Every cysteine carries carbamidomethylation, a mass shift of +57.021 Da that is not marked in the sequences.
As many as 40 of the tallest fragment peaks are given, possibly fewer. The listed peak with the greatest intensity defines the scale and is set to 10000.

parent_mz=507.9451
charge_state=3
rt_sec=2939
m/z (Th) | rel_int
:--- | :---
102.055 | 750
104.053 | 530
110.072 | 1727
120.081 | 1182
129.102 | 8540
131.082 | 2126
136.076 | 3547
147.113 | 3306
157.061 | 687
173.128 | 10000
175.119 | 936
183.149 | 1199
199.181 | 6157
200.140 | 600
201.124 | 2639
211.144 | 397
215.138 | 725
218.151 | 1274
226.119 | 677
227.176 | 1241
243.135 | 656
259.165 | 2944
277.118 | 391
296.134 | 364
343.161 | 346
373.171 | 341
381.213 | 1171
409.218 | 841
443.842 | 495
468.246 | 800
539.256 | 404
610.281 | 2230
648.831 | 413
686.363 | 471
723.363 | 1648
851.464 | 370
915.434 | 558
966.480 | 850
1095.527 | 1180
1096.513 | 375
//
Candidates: {"LLSLEDKINDYAK": "99%"}
Formula: C68H112N16O23
Error: +3.2 ppm
Explained intensity: 56%
Bonds covered: 9 of 12
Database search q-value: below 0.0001
Ion assignments:
- imm(E), 102.055
- y1-H2O+, 129.102
- imm(Y), 136.076
- y1+, 147.113
- a2+, 199.181
- y2-H2O+, 200.140
- y2-NH3+, 201.124
- y2+, 218.151
- b2+, 227.176
- IND internal, 343.161
- EDK internal, 373.171
- y3+, 381.213
- y9-H2O++, 539.256
- y5+, 610.281
- y6+, 723.363
- y7+, 851.464
- y8+, 966.480
- y9+, 1095.527

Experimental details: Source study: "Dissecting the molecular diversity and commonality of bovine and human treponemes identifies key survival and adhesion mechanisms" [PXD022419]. The sample: material: cell pellet. Proteins were digested with trypsin. The peptides were measured on Q Exactive.